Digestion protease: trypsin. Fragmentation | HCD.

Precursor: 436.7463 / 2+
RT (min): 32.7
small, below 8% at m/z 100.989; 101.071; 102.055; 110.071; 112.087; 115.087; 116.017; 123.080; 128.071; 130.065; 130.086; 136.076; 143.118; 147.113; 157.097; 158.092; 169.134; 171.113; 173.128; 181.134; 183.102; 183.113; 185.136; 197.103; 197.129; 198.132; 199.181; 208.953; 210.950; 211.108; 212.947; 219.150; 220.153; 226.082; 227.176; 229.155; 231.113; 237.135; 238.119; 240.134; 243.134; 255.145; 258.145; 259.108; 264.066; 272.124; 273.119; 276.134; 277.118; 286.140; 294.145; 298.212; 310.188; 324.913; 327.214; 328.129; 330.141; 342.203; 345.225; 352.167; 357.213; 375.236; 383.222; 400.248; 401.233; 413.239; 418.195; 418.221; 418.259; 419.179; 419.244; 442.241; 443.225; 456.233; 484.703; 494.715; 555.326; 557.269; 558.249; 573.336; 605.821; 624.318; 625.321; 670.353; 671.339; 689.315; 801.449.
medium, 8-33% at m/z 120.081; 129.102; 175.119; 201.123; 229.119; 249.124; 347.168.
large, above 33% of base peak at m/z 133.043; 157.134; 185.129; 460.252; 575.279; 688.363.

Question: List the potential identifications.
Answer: AVELLD[+57.0215]R (confidence 90%)

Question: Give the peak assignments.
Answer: 175.119 = y1 | 347.168 = y2 | 460.252 = y3 | 573.336 = y4 | 801.449 = y6 | 171.113 = b2 | 413.239 = b4 | 158.092 = y1-NH3 | 330.141 = y2-NH3 | 442.241 = y3-H2O | 443.225 = y3-NH3 | 555.326 = y4-H2O | 143.118 = a2 | 102.055 = immonium E | 112.087 = immonium R-NH3

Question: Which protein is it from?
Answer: Inter alpha-trypsin inhibitor, heavy chain 4 (Itih4, A6X935), residues 359 to 365 (shared; other genes: 1).

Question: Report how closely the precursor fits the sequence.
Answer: The computed m/z is 436.7454; the error is therefore +2.0 ppm.